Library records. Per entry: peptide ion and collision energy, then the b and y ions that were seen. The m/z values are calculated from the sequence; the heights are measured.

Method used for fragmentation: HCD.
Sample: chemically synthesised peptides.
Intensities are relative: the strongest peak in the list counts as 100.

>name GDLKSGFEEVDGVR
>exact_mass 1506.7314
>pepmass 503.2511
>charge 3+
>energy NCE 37
Mass               RelativeIntensity  annotation
--------------------------------------------------------
173.056            7                  b2
175.119            28                 y1
273.156            2                  y5²⁺
274.187            3                  y2
286.140            3                  b3
331.209            100                y3
414.235            2                  b4
446.236            78                 y4
501.267            3                  b5
545.304            36                 y5
558.288            6                  b6
611.807            1                  y11²⁺
674.347            21                 y6
705.357            7                  b7
803.389            4                  y7
834.399            4                  b8
963.442            3                  b9
1007.479           1                  y9
1094.511           4                  y10

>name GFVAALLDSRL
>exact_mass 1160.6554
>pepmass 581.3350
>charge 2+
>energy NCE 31
Mass               RelativeIntensity  annotation
--------------------------------------------------------
132.102            5                  y1
205.097            58                 b2
288.203            3                  y2
304.166            58                 b3
358.719            1                  y6²⁺
446.240            21                 b5
479.290            1                  y9²⁺
490.262            49                 y4
559.324            10                 b6
603.346            69                 y5
672.408            2                  b7
716.430            68                 y6
787.467            82                 y7
858.504            100                y8
957.573            17                 y9
1030.568           4                  b10

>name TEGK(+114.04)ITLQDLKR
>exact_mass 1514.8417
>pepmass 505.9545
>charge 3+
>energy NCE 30
Mass               RelativeIntensity  annotation
--------------------------------------------------------
175.119            11                 y1
208.653            5                  y3²⁺
231.098            34                 b2
266.166            2                  y4²⁺
288.119            3                  b3
303.214            6                  y2
330.195            7                  y5²⁺
372.698            2                  b6²⁺
386.737            7                  y6²⁺
416.298            14                 y3
437.261            13                 y7²⁺
493.803            21                 y8²⁺
530.257            5                  b4
531.325            31                 y4
614.872            26                 y9²⁺
643.383            100                y10²⁺
659.383            44                 y5
707.904            13                 y11²⁺
744.389            6                  b6
772.468            19                 y6
857.473            4                  b7
873.515            38                 y7
986.599            23                 y8

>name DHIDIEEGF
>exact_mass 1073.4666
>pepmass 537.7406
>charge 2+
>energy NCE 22
Mass               RelativeIntensity  annotation
--------------------------------------------------------
166.086            100                y1
223.108            100                y2
253.093            6                  b2
352.150            19                 y3
362.169            5                  b6²⁺
366.177            10                 b3
426.690            14                 b7²⁺
455.201            12                 b8²⁺
481.204            20                 b4
594.277            41                 y5
723.331            77                 b6
822.388            1                  y7
852.373            97                 b7
909.395            87                 b8

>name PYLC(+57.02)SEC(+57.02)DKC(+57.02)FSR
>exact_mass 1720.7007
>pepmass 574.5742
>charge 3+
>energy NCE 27
Mass               RelativeIntensity  annotation
--------------------------------------------------------
175.119            3                  y1
261.123            23                 b2
285.129            1                  y4²⁺
349.176            4                  y5²⁺
374.207            4                  b3
409.219            3                  y3
486.705            3                  y7²⁺
534.238            2                  b4
551.226            3                  y8²⁺
569.250            10                 y4
594.742            9                  y9²⁺
674.758            43                 y10²⁺
697.345            4                  y5
731.300            100                y11²⁺
812.372            2                  y6
812.831            63                 y12²⁺
972.403            4                  y7
1025.370           2                  b8
1101.445           2                  y8
1188.477           4                  y9
1348.508           2                  y10

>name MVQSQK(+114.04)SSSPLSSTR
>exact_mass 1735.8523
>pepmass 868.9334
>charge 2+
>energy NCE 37
Mass               RelativeIntensity  annotation
--------------------------------------------------------
175.119            13                 y1
231.116            11                 b2
276.167            6                  y2
359.175            16                 b3
363.199            8                  y3
446.207            4                  b4
450.231            18                 y4
563.315            4                  y5
660.367            49                 y6
747.400            26                 y7
816.403            5                  b6
834.432            42                 y8
903.435            8                  b7
921.464            100                y9
1163.601           52                 y10
1291.660           14                 y11
1378.692           41                 y12
1506.751           6                  y13

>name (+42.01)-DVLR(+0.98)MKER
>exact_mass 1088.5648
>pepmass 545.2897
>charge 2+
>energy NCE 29
Mass               RelativeIntensity  annotation
--------------------------------------------------------
175.119            34                 y1
257.113            60                 b2
304.162            24                 y2
360.695            20                 y5²⁺
370.197            33                 b3
417.237            25                 y6²⁺
432.257            19                 y3
466.771            64                 y7²⁺
563.297            100                y4
720.382            50                 y5
833.466            26                 y6
915.460            5                  b7

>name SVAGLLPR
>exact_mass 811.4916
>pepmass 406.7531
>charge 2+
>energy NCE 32
Mass               RelativeIntensity  annotation
--------------------------------------------------------
175.119            16                 y1
187.108            22                 b2
258.145            2                  b3
272.172            13                 y2
385.256            9                  y3
498.340            5                  y4
555.361            30                 y5
626.398            100                y6